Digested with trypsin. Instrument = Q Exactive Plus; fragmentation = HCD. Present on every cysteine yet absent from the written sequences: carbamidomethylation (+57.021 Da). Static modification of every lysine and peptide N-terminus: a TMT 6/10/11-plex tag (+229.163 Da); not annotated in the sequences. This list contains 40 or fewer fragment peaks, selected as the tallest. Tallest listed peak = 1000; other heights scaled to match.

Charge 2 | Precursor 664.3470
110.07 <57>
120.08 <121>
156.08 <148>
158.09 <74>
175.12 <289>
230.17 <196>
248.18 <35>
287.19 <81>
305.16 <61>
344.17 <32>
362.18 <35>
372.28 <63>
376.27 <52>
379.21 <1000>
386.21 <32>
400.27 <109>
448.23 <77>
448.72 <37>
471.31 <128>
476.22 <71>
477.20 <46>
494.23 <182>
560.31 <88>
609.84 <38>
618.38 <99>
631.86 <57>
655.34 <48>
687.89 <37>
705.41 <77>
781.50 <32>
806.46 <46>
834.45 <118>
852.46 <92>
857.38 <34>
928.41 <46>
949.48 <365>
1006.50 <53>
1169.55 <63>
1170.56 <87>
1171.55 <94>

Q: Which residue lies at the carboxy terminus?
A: R, that is, arginine.

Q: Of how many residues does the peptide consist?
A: Peptide length = 10 residues.

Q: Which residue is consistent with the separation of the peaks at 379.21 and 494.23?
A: Observed 115.02, residue mass 115.03, matched to asparagine (N) with deamidation.

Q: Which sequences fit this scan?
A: GLAFSEN[Deamidated]GFR
P(correct): 99%
Competing matches: none

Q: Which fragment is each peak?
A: {"immonium F": 120.08, "y1-NH3": 158.09, "y1": 175.12, "whole tag": 230.17, "b1": 287.19, "y2-NH3": 305.16, "y3-NH3": 362.18, "a2": 372.28, "y3": 379.21, "b2": 400.27, "b3": 471.31, "y4-H2O": 476.22, "y4-NH3": 477.20, "y4": 494.23, "b4": 618.38, "prec-H2O^2+": 655.34, "b5": 705.41, "a6": 806.46, "b6": 834.45, "y7": 857.38, "y8": 928.41, "b7": 949.48, "b8": 1006.50}

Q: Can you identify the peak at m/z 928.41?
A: m/z: 928.41 | Ion: y8 | Description: the last 8 residues (AFSENGFR), charge 1+

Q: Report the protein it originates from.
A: TRAP transporter substrate-binding protein (E8L03_18850, A0ABX6NJM5), residues 138 to 147; the same sequence is also encoded elsewhere (other genes: 1).